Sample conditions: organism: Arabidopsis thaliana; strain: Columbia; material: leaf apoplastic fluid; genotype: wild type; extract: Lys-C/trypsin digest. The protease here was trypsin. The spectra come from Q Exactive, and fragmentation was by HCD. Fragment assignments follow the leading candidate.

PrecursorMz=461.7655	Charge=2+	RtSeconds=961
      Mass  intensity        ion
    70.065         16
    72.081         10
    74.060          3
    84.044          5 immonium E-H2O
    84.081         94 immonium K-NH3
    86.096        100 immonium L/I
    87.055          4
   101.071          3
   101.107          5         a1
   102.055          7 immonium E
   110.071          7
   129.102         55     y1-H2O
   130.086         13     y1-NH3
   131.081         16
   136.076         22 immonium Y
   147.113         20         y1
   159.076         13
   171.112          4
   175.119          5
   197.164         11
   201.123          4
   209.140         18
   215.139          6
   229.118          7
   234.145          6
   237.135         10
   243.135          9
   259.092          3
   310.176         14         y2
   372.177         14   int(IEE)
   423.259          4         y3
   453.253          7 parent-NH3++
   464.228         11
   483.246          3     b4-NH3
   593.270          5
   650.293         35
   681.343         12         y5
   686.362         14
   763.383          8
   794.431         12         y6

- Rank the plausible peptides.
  {"KIEELYK": 0.98}